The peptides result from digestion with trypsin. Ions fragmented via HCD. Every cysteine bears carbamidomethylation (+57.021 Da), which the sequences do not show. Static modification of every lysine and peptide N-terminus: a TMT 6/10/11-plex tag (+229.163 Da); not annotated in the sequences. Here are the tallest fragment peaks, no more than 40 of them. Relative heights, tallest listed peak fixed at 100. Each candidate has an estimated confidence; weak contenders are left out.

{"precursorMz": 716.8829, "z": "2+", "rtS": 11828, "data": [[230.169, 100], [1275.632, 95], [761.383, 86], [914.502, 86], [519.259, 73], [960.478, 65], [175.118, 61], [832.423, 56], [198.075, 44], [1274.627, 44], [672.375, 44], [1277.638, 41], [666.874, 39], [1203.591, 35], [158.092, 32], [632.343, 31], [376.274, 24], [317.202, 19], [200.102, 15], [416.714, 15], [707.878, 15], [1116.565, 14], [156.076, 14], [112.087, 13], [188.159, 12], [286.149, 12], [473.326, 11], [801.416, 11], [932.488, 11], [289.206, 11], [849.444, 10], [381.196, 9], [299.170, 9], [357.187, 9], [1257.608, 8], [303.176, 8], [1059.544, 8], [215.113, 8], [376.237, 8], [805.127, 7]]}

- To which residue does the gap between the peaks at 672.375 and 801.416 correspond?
  For a gap of 129.041, the match is glutamate (E), with residue mass 129.043.

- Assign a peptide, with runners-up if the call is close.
  SSDLEAQVAAGR (prob. 99%)

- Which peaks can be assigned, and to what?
  y1: 175.118
y3: 303.176
y7: 672.375
y8: 801.416
y9: 914.502
y11: 1116.565
b1: 317.202
b3: 519.259
b4: 632.343
b5: 761.383
b6: 832.423
b7: 960.478
b8: 1059.544
y1-NH3: 158.092
y2-NH3: 215.113
y3-NH3: 286.149
y4-NH3: 357.187
a1: 289.206
a2: 376.237
a7: 932.488
prec-H2O++: 707.878
int(AQ): 200.102
int(AQV): 299.170
Imm-R-NH3: 112.087
whole tag: 230.169

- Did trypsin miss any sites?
  No missed sites.

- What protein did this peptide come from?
  Magnesium transporter MgtE intracellular domain-containing protein (CHLRE_07g337582v5, A0A2K3DKC8), residues 1742 to 1753.

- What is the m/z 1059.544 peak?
  Assignment for m/z 1059.544: b8, i.e. the first 8 residues (SSDLEAQV), charge 1+.

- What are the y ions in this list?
  y1, y3, y7, y8, y9 and y11.